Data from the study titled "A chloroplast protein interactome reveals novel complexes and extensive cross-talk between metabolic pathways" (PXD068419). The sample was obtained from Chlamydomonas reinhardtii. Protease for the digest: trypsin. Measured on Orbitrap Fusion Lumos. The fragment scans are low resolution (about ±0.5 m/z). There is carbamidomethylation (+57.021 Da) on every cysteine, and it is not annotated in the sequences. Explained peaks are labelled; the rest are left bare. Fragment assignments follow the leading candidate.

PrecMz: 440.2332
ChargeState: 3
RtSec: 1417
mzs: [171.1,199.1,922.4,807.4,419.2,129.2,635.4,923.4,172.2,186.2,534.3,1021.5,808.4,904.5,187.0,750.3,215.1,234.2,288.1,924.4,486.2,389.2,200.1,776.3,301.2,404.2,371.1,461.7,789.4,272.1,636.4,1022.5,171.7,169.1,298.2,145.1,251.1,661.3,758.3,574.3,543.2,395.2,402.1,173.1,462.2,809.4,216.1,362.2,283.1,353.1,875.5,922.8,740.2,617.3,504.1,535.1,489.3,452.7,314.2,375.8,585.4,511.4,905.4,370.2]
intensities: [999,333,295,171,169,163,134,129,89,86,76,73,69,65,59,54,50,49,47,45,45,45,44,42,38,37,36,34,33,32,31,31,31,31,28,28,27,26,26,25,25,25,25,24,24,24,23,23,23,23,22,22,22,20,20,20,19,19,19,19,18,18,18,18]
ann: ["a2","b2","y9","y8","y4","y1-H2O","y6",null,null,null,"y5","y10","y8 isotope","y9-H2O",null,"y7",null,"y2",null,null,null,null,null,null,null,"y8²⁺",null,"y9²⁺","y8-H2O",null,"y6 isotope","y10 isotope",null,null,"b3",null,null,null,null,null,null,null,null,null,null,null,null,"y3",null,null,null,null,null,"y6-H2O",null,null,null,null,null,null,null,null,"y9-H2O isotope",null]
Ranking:
  VVVVDGDTDGKSK, 0.99
Formula: C55H95N15O22
Calculated monoisotopic mass: 1317.6776 Da
Mass error: +0.1 ppm
Bonds covered: 10 of 12
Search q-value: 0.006
Source protein: Uncharacterized protein (CHLRE_02g081250v5, A0A2K3E0L8)
Location: 162-174
Neutral mass: 1317.678 Da
Stretches of unproven order: S12-K13